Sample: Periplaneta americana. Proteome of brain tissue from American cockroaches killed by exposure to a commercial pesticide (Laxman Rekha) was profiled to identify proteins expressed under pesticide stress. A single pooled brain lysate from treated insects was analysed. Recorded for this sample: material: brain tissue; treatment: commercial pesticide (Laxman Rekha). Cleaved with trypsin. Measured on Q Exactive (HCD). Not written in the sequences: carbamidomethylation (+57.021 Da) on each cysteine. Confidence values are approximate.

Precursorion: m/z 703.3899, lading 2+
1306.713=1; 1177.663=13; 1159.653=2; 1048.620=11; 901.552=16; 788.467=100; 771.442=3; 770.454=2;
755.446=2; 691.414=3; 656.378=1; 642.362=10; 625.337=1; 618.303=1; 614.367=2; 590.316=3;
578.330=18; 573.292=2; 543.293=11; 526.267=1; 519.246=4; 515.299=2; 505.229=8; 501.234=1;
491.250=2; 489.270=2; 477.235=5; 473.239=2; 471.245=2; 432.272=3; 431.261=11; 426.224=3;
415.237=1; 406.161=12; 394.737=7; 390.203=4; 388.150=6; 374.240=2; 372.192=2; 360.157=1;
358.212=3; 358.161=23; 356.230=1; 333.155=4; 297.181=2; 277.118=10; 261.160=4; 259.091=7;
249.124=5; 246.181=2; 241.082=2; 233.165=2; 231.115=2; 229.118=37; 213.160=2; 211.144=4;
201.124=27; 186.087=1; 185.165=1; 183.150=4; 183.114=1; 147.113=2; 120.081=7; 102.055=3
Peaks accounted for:
147.113	y1 +K
246.181	y2 +V
374.240	y3 +Q
431.261	y4 +G
578.330	y5 +F
691.414	y6 +I
788.467	y7 +P
394.737	y7++
901.552	y8 +L
1048.620	y9 +F
1177.663	y10 +E
1306.713	y11 +E
229.118	b2 +VE
358.161	b3 +E
505.229	b4 +F
356.230	y3-H2O
771.442	y7-NH3
1159.653	y10-H2O
201.124	a2
477.235	a4
183.150	int. LP-CO
186.087	int. GQ
211.144	int. LP
233.165	int. FL-CO
241.082	int. EE-H2O
249.124	int. EF-CO
259.091	int. EE
261.160	int. FL
277.118	int. EF
333.155	int. FGQ
358.212	int. FLP
372.192	int. EFL-H2O
388.150	int. EEF-H2O
390.203	int. EFL
406.161	int. EEF
415.237	int. PIFG
519.246	int. EEFL
543.293	int. PIFGQ
642.362	int. PIFGQV
102.055	imm E
120.081	imm F
Possible sequences:
1) VEEFLPIFGQVK | high, 99%
Molecular formula: C68H104N14O18
Calculated monoisotopic mass: 1404.7653 Da
Precursor mass error: -0.0 ppm
Intensity explained: 90%
Protein: Myosin light chain alkali (G8XWV3)
Protein positions: 65-76
Protein's organism: Periplaneta americana
Precursor neutral mass: 1404.765 Da